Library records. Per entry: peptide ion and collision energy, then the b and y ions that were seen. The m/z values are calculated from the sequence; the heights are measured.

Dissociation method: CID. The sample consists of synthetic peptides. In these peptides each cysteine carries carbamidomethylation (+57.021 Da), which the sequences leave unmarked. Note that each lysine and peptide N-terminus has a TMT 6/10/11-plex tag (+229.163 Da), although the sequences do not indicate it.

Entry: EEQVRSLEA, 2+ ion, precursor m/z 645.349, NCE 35
359.213	8	b1
436.245	25	b5(2+)
466.246	7	y8(2+)
479.761	12	b6(2+)
488.255	16	b2
536.303	18	b7(2+)
575.315	5	y5
600.825	100	b8(2+)
616.314	17	b3
674.383	5	y6
715.382	16	b4
802.442	14	y7
931.484	13	y8

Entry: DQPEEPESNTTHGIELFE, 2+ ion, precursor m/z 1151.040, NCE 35
345.197	7	b1
473.256	12	b2
570.308	1	b3
650.340	2	y5
699.351	12	b4
707.361	1	y6
797.863	9	b12(2+)
801.868	1	y14(2+)
826.373	44	b13(2+)
828.394	43	b5
844.420	12	y7
882.916	46	b14(2+)
914.915	1	y16(2+)
925.446	3	b6
945.468	5	y8
947.437	100	b15(2+)
978.945	2	y17(2+)
1003.979	59	b16(2+)
1046.515	6	y9
1054.489	18	b7
1077.513	63	b17(2+)
1141.521	2	b8
1247.590	7	y11
1255.564	8	b9
1356.612	8	b10
1457.659	14	b11
1473.686	18	y13
1594.718	12	b12
1602.728	3	y14
1764.824	1	b14
1828.824	6	y16
1956.882	2	y17

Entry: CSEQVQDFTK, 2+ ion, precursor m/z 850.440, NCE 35
376.276	17	y1
390.201	11	b1
477.233	17	b2
606.275	27	b3
624.392	100	y3
734.334	31	b4
739.419	20	y4
833.402	27	b5
867.477	18	y5
961.461	18	b6
966.546	17	y6
1076.488	93	b7
1094.604	13	y7
1223.556	17	b8
1310.679	14	y9
1324.604	9	b9

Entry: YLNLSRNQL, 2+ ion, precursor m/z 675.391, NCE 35
365.714	29	y6(2+)
374.203	2	y3
393.234	69	b1
479.277	5	y8(2+)
488.793	69	b6(2+)
506.318	51	b2
530.305	9	y4
545.814	39	b7(2+)
609.843	94	b8(2+)
617.337	33	y5
620.361	80	b3
730.421	33	y6
733.445	66	b4
820.477	49	b5
844.464	72	y7
957.548	100	y8
976.578	9	b6
1090.621	4	b7

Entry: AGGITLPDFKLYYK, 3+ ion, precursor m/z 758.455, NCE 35
301.207	2	b1
358.229	2	b2
376.276	8	y1
415.250	4	b3
528.334	6	b4
539.339	7	y2
586.876	3	y5(2+)
629.382	10	b5
660.410	100	y6(2+)
702.402	21	y3
717.924	3	y7(2+)
729.940	20	b10(2+)
742.466	10	b6
766.450	10	y8(2+)
786.482	8	b11(2+)
815.486	9	y4
822.992	4	y9(2+)
868.013	10	b12(2+)
873.516	9	y10(2+)
930.058	1	y11(2+)
949.545	5	b13(2+)
954.546	33	b8
958.568	6	y12(2+)
987.079	10	y13(2+)
1101.614	1	b9
1172.744	1	y5
1531.892	3	y8

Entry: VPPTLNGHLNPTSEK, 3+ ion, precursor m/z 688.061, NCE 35
329.239	19	b1
347.203	1	y4(2+)
376.276	10	y1
395.729	4	y5(2+)
426.291	2	b2
452.750	1	y6(2+)
505.318	5	y2
509.293	21	y7(2+)
523.344	42	b3
577.822	5	y8(2+)
579.845	45	b9(2+)
592.350	10	y3
606.333	5	y9(2+)
624.392	4	b4
636.867	100	b10(2+)
663.354	5	y10(2+)
693.398	5	y4
719.896	2	y11(2+)
735.917	2	b12(2+)
737.476	5	b5
770.420	3	y12(2+)
790.451	83	y5
818.946	1	y13(2+)
843.954	4	b14(2+)
851.519	8	b6
867.473	72	y14(2+)
904.494	46	y6
908.540	23	b7
1017.578	13	y7
1045.599	3	b8
1158.683	1	b9
1272.726	1	b10

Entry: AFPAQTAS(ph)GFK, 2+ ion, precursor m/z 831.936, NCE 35
301.207	31	b1
376.276	77	y1
409.704	1	y5(2+)
448.276	72	b2
460.228	3	y6(2+)
523.344	17	y2
524.257	5	y7(2+)
545.328	7	b3
559.776	15	y8(2+)
580.366	100	y3
616.366	17	b4
681.836	12	y10(2+)
744.424	42	b5
747.364	20	y4
818.401	9	y5
845.472	17	b6
916.509	24	b7
919.449	13	y6
1047.507	3	y7
1083.507	5	b8
1118.544	41	y8
1140.529	4	b9
1215.597	55	y9
1287.597	21	b10
1362.666	12	y10

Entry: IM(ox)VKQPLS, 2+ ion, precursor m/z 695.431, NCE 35
316.187	6	y3
343.254	16	b1
444.245	1	y4
450.789	2	y6(2+)
473.812	10	b4(2+)
490.290	4	b2
524.307	9	y7(2+)
537.841	61	b5(2+)
586.367	10	b6(2+)
589.358	4	b3
642.909	100	b7(2+)
801.503	11	y5
900.572	9	y6
946.616	4	b4
1047.607	14	y7
1074.675	7	b5
1171.727	6	b6

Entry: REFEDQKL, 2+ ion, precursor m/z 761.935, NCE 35
386.271	7	b1
489.360	4	y2
504.782	3	y6(2+)
515.314	4	b2
617.418	83	y3
662.382	4	b3
696.388	44	b7(2+)
732.445	37	y4
791.425	13	b4
861.488	2	y5
906.452	100	b5
1008.556	6	y6
1034.510	3	b6
1137.599	6	y7

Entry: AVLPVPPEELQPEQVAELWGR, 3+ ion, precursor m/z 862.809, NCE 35
301.207	1	b1
400.276	6	b2
418.220	8	y3
513.360	8	b3
531.304	8	y4
592.807	19	y10(2+)
656.836	4	y11(2+)
660.346	7	y5
709.481	100	b5
713.378	3	y12(2+)
731.383	10	y6
777.899	8	y13(2+)
806.534	2	b6
830.452	16	y7
842.420	2	y14(2+)
890.947	2	y15(2+)
939.473	55	y16(2+)
958.510	3	y8
1032.629	3	b8
1037.534	2	y18(2+)
1087.553	1	y9
1094.076	3	y19(2+)
1161.672	4	b9
1184.606	46	y10
1274.756	4	b10
1312.664	7	y11
1402.814	14	b11

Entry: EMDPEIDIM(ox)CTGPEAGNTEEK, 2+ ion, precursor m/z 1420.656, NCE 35
490.253	4	b2
505.318	4	y2
605.280	100	b3
634.361	3	y3
735.409	4	y4
831.376	11	b5
849.452	2	y5
906.473	11	y6
944.460	13	b6
977.510	15	y7
1059.487	39	b7
1118.519	1	y18(2+)
1172.571	10	b8
1203.605	13	y9
1260.627	21	y10
1319.606	6	b9
1361.675	9	y11
1479.637	1	b10
1521.705	10	y12
1580.684	2	b11
1637.706	5	b12
1668.741	7	y13
1781.825	15	y14
1863.801	5	b14
1896.852	7	y15
1934.838	2	b15

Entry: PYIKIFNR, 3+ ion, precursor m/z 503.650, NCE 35
175.119	12	y1
289.162	2	y2
436.230	7	y3
453.790	11	y5(2+)
480.818	67	b4(2+)
490.286	10	b2
510.332	5	y6(2+)
537.360	63	b5(2+)
549.314	8	y4
591.863	10	y7(2+)
603.370	5	b3
610.894	43	b6(2+)
667.915	100	b7(2+)
906.572	2	y5
1182.720	1	y7

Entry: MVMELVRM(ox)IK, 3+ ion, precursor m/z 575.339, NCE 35
376.276	50	y1
502.828	100	y6(2+)
544.812	100	b7(2+)
720.362	100	b4